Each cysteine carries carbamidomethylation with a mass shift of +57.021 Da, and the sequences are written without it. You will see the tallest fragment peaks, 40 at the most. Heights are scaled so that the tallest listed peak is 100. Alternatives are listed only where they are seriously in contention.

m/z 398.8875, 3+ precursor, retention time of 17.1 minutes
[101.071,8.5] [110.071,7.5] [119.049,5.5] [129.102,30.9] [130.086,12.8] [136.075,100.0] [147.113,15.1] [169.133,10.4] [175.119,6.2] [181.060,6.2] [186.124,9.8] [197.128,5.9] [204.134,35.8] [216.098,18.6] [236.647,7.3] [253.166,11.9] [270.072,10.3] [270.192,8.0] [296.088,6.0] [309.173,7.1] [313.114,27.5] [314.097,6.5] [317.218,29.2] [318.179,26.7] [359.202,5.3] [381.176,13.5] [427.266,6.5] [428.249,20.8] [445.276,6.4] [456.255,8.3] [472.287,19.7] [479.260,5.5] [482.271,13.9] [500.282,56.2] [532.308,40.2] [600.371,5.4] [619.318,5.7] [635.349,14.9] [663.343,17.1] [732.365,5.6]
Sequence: LRETYSQLGK [very high, 99%]
Modifications: none
Elemental formula: C52H87N15O17
Matched intensity: 73%
Cleavages seen: 7 of 9
Precursor neutral mass: 1193.641 Da
Assigned peaks: 101.071 immonium Q | 129.102 y1-H2O | 130.086 y1-NH3 | 136.075 immonium Y | 147.113 y1 | 186.124 y2-H2O | 204.134 y2 | 216.098 internal SQ | 253.166 b2-NH3 | 270.192 b2 | 317.218 y3 | 427.266 y4-H2O | 428.249 y4-NH3 | 445.276 y4 | 472.287 a4 | 482.271 b4-H2O | 500.282 b4 | 532.308 y5 | 635.349 a5 | 663.343 b5 | 732.365 b6-H2O

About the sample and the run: Derived from Homo sapiens. Recorded for this sample: material: right atrium biopsy; clinical group: mitral valve regurgitation; fraction: 12. Digested with trypsin. Instrument and fragmentation method: Q Exactive, HCD.